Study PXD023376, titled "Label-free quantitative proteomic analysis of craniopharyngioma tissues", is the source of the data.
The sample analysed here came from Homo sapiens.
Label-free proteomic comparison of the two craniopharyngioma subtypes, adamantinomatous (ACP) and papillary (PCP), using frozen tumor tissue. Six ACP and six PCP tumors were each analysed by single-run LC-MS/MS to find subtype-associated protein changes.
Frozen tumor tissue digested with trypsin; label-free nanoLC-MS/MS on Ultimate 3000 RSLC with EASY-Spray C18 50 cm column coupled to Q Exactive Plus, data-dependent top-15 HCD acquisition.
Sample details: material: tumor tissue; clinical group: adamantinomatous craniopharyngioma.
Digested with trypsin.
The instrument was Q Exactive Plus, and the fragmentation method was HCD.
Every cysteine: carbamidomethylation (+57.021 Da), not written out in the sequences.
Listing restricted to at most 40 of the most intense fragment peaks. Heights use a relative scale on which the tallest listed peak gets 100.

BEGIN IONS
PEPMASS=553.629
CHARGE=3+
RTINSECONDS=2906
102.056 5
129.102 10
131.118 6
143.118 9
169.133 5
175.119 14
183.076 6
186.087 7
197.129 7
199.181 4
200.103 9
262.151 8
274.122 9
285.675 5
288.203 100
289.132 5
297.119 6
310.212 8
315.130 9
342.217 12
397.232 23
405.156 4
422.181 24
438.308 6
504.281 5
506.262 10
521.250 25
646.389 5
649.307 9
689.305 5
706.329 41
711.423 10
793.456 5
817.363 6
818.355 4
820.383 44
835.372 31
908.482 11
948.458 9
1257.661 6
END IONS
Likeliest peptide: ICKPVLLEGQVCSR
P(correct): 99%
Runners-up: none found
Molecular formula: C70H123N21O21S2; Intensity explained: 45%; Bonds covered: 10 of 13; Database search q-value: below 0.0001; Protein match: Dickkopf-related protein 4 (DKK4, Q9UBT3); Protein positions: 165-178
Marked peaks:
706.329,y6
835.372,y7
521.250,y4
422.181,y3
175.119,y1
711.423,b6
948.458,y8
274.122,b2
649.307,y5
315.130,internal EGQ
310.212,internal PVL
262.151,y2
297.119,internal EGQ-H2O
1257.661,y11
817.363,y7-H2O
438.308,internal KPVL
689.305,y6-NH3
102.056,immonium E
405.156,y3-NH3